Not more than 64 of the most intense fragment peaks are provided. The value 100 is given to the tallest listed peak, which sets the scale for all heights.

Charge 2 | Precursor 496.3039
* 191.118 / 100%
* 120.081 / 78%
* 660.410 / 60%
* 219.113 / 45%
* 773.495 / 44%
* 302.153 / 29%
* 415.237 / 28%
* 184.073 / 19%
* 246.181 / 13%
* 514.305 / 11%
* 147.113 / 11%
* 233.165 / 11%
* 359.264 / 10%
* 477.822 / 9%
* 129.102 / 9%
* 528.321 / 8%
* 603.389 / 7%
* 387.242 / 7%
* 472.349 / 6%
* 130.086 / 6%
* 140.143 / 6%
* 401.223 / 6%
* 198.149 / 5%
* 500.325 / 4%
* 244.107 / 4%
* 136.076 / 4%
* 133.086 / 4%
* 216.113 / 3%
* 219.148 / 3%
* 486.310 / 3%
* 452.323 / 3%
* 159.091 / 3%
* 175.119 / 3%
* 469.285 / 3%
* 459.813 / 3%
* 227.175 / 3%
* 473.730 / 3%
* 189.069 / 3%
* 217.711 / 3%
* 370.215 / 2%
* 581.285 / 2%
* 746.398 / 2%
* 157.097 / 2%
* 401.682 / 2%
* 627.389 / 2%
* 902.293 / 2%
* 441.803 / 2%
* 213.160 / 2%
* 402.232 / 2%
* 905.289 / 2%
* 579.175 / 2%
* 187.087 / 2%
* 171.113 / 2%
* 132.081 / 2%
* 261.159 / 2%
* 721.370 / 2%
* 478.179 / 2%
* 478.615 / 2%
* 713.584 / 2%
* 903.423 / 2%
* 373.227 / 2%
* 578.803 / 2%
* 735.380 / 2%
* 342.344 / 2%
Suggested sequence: AFIGMLLVK
Assignment confidence: firm
Runners-up: -
Chemical formula: C48H82N10O10S
Theoretical neutral mass: 990.5936 Da
Precursor error: -0.4 ppm
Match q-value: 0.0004
Species: Phaffia rhodozyma
Neutral mass: 990.593 Da
Peak identities: 147.113 -> y1 +K, 246.181 -> y2 +V, 359.264 -> y3 +L, 472.349 -> y4 +L, 603.389 -> y5 +M, 660.410 -> y6 +G, 773.495 -> y7 +I, 219.113 -> b2 +AF, 129.102 -> y1-H2O, 130.086 -> y1-NH3, 191.118 -> a2, 171.113 -> internal IG, 189.069 -> internal GM, 213.160 -> internal LV, 227.175 -> internal LL, 233.165 -> internal FI-CO, 261.159 -> internal FI, 302.153 -> internal IGM, 415.237 -> internal IGML, 120.081 -> F immonium

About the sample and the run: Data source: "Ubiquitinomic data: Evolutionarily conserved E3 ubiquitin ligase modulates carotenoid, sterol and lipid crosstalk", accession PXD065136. The origin of the sample is Phaffia rhodozyma. The sample: strain: CBS 6938; material: cells; time: 12 h culture; extract: K-ε-GG ubiquitin remnant peptide enrichment. The proteins underwent trypsin digestion. Fragmentation was carried out by HCD, with Q Exactive HF-X as the instrument.